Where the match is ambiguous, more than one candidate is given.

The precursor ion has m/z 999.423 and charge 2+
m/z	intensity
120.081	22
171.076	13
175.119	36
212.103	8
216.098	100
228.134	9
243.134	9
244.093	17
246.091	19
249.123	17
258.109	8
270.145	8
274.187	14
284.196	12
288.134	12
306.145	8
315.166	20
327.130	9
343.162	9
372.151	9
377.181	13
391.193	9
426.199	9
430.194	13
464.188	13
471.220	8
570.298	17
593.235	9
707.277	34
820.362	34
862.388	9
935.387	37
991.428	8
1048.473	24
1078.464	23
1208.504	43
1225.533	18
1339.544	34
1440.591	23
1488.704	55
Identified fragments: {"175.119": "y1", "464.188": "y3", "593.235": "y4", "707.277": "y5", "820.362": "y6", "935.387": "y7", "1048.473": "y8", "1208.504": "y9", "1339.544": "y10", "1440.591": "y11", "216.098": "b2", "315.166": "b3", "430.194": "b4", "228.134": "internal IN", "244.093": "internal DQ", "343.162": "internal VDQ"}
Sequence: TNVDQTMC[+57.0215]LDINEC[+57.0215]ER [firm]
Calculated monoisotopic mass: 1996.8289 Da; Matched intensity: 58%; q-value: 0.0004; Species: Mus musculus

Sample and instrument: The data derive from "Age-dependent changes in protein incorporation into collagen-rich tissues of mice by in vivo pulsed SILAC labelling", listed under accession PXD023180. In terms of species, the sample is from Mus musculus. The sample: treatment: pulsed SILAC heavy lysine diet. Digest: trypsin. MS2 fragmentation method: HCD.